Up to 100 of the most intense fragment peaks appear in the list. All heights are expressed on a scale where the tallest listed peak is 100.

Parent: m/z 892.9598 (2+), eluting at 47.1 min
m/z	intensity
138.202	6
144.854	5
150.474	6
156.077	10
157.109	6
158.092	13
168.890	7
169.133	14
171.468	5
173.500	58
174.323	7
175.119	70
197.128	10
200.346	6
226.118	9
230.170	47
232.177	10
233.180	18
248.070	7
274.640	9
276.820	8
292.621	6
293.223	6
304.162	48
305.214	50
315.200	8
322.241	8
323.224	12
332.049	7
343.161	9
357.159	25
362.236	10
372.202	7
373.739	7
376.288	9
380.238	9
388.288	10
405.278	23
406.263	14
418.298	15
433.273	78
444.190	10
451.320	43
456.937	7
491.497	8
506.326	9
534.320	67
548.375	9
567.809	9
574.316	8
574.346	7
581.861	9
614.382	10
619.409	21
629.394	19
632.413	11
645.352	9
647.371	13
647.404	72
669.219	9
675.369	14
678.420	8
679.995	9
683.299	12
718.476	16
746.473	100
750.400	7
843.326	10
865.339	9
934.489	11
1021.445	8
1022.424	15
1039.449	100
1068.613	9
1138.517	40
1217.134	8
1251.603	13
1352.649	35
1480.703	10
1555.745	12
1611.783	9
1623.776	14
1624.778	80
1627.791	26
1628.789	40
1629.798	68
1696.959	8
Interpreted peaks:
| m/z | ion |
|---|---|
| 175.119 | y1 +R |
| 304.162 | y2 +E |
| 683.299 | y5 +SYE |
| 843.326 | y6 +C[Carbamidomethyl] |
| 1039.449 | y8 +PV |
| 1138.517 | y9 +V |
| 1251.603 | y10 +I |
| 1352.649 | y11 +T |
| 433.273 | b1 +[TMTpro]-Q |
| 534.320 | b2 +T |
| 647.404 | b3 +I |
| 746.473 | b4 +V |
| 157.109 | y1-H2O |
| 158.092 | y1-NH3 |
| 1021.445 | y8-H2O |
| 1022.424 | y8-NH3 |
| 629.394 | b3-H2O |
| 405.278 | a1 |
| 506.326 | a2 |
| 619.409 | a3 |
| 718.476 | a4 |
| 169.133 | int. VP-CO |
| 197.128 | int. VP |
| 248.070 | int. C[Carbamidomethyl]S |
| 357.159 | int. PVC[Carbamidomethyl] |
| 444.190 | int. PVC[Carbamidomethyl]S |
| 305.214 | whole tag |
Suggested sequence: [TMTpro]-QTIVPVC[Carbamidomethyl]SYEER
Confidence in the match: 99%
Monoisotopic mass: 1783.9099 Da
Precursor error: -2.7 ppm
Matched intensity: 51%
Bonds covered: 8 of 11
Taxon: Rattus norvegicus
Precursor neutral mass: 1783.905 Da
Stretches of unproven order: P5-V6, S8-E10

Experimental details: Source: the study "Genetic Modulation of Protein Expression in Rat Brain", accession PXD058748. Source species: Rattus norvegicus. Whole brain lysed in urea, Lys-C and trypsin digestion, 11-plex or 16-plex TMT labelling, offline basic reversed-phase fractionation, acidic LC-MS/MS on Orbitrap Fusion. The sample: material: whole brain. Proteolysis was carried out with trypsin. Data were collected with HCD fragmentation on Orbitrap Fusion.